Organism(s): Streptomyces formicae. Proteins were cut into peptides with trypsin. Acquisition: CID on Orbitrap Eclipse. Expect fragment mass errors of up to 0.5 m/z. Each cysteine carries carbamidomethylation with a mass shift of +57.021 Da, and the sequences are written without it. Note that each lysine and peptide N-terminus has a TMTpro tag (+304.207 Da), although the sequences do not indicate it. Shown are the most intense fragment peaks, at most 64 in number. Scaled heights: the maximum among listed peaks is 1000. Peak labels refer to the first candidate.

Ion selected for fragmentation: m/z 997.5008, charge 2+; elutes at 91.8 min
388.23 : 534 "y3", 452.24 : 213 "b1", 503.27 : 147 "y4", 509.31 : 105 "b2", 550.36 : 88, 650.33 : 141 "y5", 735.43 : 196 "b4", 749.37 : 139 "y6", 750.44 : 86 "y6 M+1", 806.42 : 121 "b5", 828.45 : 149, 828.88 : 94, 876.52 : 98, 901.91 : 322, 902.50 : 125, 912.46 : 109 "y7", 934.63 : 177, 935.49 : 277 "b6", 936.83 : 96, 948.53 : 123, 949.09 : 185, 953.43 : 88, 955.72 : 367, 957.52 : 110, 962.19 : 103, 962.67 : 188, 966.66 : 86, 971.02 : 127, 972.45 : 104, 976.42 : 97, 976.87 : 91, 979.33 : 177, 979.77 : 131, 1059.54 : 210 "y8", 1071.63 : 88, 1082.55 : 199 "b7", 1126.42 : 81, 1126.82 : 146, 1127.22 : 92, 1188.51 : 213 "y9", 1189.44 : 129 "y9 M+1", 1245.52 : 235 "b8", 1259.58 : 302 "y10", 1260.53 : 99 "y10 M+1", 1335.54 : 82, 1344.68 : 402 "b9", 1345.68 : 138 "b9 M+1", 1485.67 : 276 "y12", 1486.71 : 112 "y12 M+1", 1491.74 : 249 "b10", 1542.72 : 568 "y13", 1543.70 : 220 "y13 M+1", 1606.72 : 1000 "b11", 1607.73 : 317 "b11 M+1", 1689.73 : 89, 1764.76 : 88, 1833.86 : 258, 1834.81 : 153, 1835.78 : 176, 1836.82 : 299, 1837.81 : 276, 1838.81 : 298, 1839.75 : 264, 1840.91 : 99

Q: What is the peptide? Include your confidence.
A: {"FGPEAEFYVFDNVR": "very strong, 99%"}

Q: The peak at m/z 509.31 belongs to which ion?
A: The ion at m/z 509.31 is b2, corresponding to the first 2 residues (FG), charge 1+.

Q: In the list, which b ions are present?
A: b1, b2, b4, b5, b6, b7, b8, b9, b10 and b11.

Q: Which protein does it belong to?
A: Glutamine synthetase (KY5_2186, A0A291Q6Z0), residues 127 to 140.

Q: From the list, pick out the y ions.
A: y3, y4, y5, y6, y7, y8, y9, y10, y12 and y13.